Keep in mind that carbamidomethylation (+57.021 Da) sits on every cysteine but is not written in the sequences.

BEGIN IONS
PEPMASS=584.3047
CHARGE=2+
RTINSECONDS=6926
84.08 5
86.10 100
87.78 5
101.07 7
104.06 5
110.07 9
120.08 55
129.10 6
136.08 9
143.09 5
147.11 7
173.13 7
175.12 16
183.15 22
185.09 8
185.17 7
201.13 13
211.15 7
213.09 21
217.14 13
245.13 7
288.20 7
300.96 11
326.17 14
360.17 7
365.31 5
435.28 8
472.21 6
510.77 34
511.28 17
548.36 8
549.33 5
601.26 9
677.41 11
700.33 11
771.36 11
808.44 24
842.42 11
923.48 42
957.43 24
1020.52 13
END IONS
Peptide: FPDMEIFLR, 0.99
PTMs: none | Precursor mass error: +13.2 ppm | Cleavages seen: 8 of 8 | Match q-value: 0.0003 | Protein: Carboxypeptidase D (CPD, O75976) | Species: Homo sapiens | Neutral mass: 1166.595 Da
Explained peaks:
y1: 175.12
y2: 288.20
y3: 435.28
y4: 548.36
y5: 677.41
y6: 808.44
y7: 923.48
y8: 1020.52
y8++: 510.77
b2: 245.13
a2: 217.14
PD-CO internal: 185.09
PD internal: 213.09
Imm-L/I: 86.10
Imm-M: 104.06
Imm-F: 120.08

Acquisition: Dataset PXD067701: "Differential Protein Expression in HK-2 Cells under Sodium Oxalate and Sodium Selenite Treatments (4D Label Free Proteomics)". The biological source of the sample is Homo sapiens. Sample details: strain: HK-2; material: cells; treatment: sodium oxalate. The digestion used trypsin. Fragmentation was carried out by HCD, with Q Exactive as the instrument.